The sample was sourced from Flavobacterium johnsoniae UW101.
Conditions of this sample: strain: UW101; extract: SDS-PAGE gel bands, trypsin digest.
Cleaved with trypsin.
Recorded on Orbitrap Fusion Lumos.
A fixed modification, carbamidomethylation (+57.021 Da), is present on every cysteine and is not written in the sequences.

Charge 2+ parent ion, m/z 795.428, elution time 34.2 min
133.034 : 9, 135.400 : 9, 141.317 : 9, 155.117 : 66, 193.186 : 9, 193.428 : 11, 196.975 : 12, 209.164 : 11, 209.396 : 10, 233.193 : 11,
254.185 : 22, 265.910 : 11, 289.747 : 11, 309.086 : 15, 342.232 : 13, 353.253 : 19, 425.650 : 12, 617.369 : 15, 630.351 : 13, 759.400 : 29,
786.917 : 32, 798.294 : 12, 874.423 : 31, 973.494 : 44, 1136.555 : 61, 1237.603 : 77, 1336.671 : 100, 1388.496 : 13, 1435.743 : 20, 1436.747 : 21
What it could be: {"[Delta:H(2)C(2)]-KVVTYVDETVGPTR": "good, 90%"}
Mods: an acetaldehyde adduct on the N-terminus
Intensity explained: 75%
Cleavages seen: 8 of 13
From protein: GldN (gldN, A5FIT1)
Position in protein: 168-181
Species: Flavobacterium johnsoniae
Annotated peaks: 155.12 [b1], 254.19 [b2], 353.25 [b3], 617.37 [b5], 630.35 [y6], 759.40 [y7], 786.92 [p-NH3²⁺], 874.42 [y8], 973.49 [y9], 1136.56 [y10], 1237.60 [y11], 1336.67 [y12], 1435.74 [y13], 1436.75 [y13 isotope]